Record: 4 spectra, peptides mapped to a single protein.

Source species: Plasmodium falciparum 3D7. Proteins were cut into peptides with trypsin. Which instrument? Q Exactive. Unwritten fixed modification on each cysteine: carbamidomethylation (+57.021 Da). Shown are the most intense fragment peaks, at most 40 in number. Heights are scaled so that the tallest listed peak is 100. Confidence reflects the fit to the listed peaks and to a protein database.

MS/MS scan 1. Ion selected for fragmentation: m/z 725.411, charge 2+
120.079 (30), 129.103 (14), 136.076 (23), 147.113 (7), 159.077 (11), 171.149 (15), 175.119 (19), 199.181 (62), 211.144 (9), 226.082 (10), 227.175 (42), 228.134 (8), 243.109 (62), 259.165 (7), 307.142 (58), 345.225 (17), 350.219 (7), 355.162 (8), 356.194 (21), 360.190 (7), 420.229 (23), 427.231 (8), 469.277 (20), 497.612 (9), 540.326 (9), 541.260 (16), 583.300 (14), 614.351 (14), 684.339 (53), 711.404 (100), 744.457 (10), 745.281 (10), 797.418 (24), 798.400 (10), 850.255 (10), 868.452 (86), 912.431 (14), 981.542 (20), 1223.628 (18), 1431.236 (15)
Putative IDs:
- ILNQLAITYICK [confident, 99%]
Matched peaks:
  868.45 y(7)
  199.18 a(2)
  243.11 internal NQ
  307.14 y(2)
  684.34 y(5)
  227.18 b(2)
  797.42 y(6)
  420.23 y(3)
  136.08 imm(Y)
  356.19 internal LNQ
  981.54 y(8)
  469.28 b(4)
  1223.63 y(10)
  583.30 y(4)
  129.10 y(1)-H2O
  427.23 internal NQLA
  228.13 internal LN
  147.11 y(1)

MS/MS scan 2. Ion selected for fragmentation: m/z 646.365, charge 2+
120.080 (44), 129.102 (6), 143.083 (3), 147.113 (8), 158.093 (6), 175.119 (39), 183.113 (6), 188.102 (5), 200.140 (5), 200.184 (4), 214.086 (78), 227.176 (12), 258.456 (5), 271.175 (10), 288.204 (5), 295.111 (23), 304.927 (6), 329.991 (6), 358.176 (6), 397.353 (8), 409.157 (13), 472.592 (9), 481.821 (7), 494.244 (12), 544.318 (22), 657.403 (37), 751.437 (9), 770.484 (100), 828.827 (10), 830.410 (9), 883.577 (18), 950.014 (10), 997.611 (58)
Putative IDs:
- FM(+15.99)NILIQQLR [confident, 99%]
Matched peaks:
  770.48 y(6)
  997.61 y(8)
  120.08 imm(F)
  175.12 y(1)
  657.40 y(5)
  295.11 b(2)
  544.32 y(4)
  883.58 y(7)
  409.16 b(3)
  227.18 internal IL
  271.18 y(2)-NH3
  158.09 y(1)-NH3
  288.20 y(2)

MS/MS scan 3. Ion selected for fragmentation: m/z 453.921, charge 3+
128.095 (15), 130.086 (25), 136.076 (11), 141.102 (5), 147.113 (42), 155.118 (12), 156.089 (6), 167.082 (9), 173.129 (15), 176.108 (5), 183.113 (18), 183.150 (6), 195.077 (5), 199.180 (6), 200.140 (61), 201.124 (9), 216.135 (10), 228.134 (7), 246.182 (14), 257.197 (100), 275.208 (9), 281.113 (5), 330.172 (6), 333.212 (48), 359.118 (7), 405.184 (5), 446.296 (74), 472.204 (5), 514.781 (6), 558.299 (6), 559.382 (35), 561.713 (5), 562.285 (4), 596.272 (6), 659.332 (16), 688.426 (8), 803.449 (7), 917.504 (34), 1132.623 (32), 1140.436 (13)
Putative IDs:
- NLSKNDEIISVK [confident, 99%]
Matched peaks:
  446.30 y(4)
  200.14 a(2)
  333.21 y(3)
  147.11 y(1)
  559.38 y(5)
  917.50 y(8)
  1132.62 y(10)
  130.09 y(1)-NH3
  183.11 internal LS-H2O
  173.13 internal LS-CO
  246.18 y(2)
  216.14 internal SK
  201.12 internal LS
  688.43 y(6)
  359.12 internal NDE
  228.13 b(2)
  803.45 y(7)
  558.30 y(10)-NH3(2+)
  514.78 y(9)-NH3(2+)
  472.20 internal NDEI

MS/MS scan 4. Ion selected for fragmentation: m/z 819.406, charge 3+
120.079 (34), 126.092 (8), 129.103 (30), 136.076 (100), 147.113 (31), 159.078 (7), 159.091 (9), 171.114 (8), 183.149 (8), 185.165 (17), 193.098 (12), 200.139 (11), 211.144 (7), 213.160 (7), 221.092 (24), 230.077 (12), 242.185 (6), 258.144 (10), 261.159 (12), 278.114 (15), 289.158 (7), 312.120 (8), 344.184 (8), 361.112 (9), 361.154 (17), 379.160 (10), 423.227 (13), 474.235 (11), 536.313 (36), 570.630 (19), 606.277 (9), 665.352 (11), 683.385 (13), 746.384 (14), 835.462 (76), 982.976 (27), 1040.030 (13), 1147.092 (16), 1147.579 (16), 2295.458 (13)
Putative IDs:
- YGGTLMDNLKDGNELAVELFEK [confident, 99%]
Matched peaks:
  136.08 imm(Y)
  835.46 y(7)
  536.31 y(4)
  120.08 imm(F)
  147.11 y(1)
  129.10 y(1)-H2O
  982.98 y(17)(2+)
  221.09 b(2)
  361.15 b(4)-H2O
  1147.09 y(21)(2+)
  278.11 b(3)
  746.38 y(13)(2+)
  423.23 y(3)
  193.10 a(2)
  230.08 internal DN
  261.16 internal LF
  665.35 y(5)
  474.24 b(5)-H2O
  379.16 b(4)
  258.14 y(2)-H2O
  171.11 internal AV
  159.08 internal GT
  242.19 internal LK

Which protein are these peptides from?
Dynamin-like protein, putative (PF3D7_1218500, Q8I5M3).

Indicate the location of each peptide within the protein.
FMNILIQQLR (341-350), YGGTLMDNLKDGNELAVELFEK (421-442), NLSKNDEIISVK (634-645), ILNQLAITYICK (703-714).

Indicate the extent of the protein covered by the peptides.
Of the 1061 residues in the protein, the peptides cover 56, or 5%.